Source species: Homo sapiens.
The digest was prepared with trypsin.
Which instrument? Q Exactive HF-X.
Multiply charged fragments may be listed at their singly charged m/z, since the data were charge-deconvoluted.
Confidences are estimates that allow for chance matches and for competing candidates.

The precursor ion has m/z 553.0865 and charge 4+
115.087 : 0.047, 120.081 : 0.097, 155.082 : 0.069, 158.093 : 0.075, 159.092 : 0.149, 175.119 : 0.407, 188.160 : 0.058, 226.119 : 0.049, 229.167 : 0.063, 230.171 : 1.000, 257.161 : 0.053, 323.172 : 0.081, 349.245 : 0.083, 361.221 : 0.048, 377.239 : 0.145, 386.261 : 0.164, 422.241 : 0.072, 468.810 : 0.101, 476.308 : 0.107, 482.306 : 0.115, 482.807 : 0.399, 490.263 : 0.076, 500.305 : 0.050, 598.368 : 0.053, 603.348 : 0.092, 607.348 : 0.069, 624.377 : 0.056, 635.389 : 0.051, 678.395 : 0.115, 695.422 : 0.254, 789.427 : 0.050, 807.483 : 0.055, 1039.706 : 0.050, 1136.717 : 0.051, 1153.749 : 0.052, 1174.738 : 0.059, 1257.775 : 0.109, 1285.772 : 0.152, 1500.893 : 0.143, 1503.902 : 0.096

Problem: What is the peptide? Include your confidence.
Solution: LK(+229.16)NPK(+229.16)NPGLWLESVR [confident]

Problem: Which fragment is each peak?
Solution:
- y1-17, 158.093
- imm W, 159.092
- y1, 175.119
- tag ion, 230.171
- y2-17, 257.161
- y3, 361.221
- y4, 490.263
- y5, 603.348
- y6, 789.427
- b5, 1039.706
- b6-17, 1136.717
- b6, 1153.749

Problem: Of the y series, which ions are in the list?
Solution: y1, y3, y4, y5 and y6.

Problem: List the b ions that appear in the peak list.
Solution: b5 and b6.

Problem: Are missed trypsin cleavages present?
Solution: The sequence shows 2: after K2 and K5.